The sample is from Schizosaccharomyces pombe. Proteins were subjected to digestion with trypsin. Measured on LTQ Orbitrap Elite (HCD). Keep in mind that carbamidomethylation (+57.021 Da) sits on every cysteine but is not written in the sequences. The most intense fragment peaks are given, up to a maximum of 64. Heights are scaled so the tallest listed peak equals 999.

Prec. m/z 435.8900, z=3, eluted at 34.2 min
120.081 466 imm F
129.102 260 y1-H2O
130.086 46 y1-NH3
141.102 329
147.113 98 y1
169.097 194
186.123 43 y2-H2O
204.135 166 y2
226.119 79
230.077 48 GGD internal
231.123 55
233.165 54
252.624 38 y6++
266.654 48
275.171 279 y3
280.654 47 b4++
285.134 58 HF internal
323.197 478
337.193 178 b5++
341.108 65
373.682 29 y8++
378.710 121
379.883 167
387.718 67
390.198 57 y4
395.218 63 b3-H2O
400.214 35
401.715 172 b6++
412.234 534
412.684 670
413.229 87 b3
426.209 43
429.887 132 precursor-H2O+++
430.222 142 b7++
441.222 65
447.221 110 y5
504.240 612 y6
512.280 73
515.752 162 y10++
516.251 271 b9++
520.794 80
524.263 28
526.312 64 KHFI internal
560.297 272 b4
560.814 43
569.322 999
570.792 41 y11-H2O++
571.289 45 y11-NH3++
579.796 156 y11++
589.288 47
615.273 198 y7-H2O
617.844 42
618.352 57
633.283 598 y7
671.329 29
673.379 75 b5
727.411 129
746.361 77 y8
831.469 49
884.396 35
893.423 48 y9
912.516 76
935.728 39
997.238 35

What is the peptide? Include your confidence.
FKHFIEGGDAGK (confidence 0.99)